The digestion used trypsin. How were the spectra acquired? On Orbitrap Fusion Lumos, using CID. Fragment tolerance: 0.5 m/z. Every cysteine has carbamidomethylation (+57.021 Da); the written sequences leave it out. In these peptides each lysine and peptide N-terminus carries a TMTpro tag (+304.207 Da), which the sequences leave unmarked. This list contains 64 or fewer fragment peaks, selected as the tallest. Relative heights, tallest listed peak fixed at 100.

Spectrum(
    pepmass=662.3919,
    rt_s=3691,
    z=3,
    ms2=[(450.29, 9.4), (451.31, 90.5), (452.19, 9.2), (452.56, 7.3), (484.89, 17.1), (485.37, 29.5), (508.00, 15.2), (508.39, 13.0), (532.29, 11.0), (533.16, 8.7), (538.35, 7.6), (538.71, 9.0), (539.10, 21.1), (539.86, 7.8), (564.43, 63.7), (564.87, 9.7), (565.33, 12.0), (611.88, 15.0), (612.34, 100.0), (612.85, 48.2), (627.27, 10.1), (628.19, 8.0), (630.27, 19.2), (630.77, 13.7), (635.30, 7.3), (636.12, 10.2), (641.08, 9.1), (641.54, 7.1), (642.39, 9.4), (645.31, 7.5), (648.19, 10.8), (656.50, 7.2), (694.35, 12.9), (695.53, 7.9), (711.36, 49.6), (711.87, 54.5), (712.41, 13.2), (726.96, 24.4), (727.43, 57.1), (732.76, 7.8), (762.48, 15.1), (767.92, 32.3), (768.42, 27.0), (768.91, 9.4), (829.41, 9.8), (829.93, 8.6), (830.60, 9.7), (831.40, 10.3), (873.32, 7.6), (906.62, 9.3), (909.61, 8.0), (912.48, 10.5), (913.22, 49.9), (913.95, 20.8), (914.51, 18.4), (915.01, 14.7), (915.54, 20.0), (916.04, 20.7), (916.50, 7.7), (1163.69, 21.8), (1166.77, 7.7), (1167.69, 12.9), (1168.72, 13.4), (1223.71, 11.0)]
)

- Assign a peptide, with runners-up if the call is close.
  RTAAENEFVVLK [secure]

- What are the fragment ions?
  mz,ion
451.31,y1+
564.43,y2+
762.48,y4+
909.61,y5+
641.54,y8++
539.10,b7++
1223.71,b8+
612.34,b8++
711.87,b10++
767.92,b11++
645.31,y3-H2O+
656.50,p-H2O+++
452.19,y1+ iso1

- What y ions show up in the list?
  y1, y2, y4, y5 and y8.

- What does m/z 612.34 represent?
  m/z 612.34 corresponds to b8++, i.e. the first 8 residues (RTAAENEF), charge 2+.

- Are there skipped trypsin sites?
  Yes, 1: after R1.

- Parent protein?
  Keratin, type II cytoskeletal 7 (KRT7, P08729), residues 187 to 198 (other genes whose proteins hold it: 1).